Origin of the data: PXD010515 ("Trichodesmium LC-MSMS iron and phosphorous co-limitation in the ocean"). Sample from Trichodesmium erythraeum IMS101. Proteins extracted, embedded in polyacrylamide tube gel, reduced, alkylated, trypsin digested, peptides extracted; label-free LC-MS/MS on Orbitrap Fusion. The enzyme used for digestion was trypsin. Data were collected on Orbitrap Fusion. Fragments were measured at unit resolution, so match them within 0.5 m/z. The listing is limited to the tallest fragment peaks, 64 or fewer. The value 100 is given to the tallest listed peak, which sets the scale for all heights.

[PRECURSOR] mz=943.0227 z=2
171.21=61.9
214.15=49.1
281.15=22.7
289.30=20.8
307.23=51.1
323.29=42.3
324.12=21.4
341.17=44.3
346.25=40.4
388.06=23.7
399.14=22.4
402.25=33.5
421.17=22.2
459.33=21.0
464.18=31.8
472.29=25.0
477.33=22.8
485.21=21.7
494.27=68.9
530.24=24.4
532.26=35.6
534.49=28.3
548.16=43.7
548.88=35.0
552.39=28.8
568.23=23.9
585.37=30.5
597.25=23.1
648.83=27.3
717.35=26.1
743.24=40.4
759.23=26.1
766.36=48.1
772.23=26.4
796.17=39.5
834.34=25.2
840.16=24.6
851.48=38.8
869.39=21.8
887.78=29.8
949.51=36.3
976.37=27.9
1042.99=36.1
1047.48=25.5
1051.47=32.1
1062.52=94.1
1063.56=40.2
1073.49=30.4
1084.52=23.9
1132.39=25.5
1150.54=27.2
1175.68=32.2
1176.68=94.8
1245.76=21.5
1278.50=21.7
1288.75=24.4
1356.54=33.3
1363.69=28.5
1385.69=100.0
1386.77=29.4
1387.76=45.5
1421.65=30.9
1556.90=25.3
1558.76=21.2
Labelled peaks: 289.30: y2+ | 402.25: y3+ | 717.35: y6+ | 949.51: y8+ | 1062.52: y9+ | 532.26: y9++ | 1175.68: y10+ | 1288.75: y11+ | 1385.69: y12+ | 1556.90: y14+ | 597.25: b6+ | 1150.54: b11-H2O+ | 214.15: a2+ | 472.29: a5+ | 1063.56: y9+ iso1 | 1386.77: y12+ iso1
Peptide candidates:
1) QLSGNPLLLTMMAILNR	99%
Calculated mass: 1884.0325 Da | Error: -0.9 ppm | Explained intensity: 28% | Backbone bonds with an ion: 9 of 16 | Precursor neutral mass: 1884.031 Da | Stretches of unproven order: Q1-S3, G4-N5, T10-M11, M12-I14, N16-R17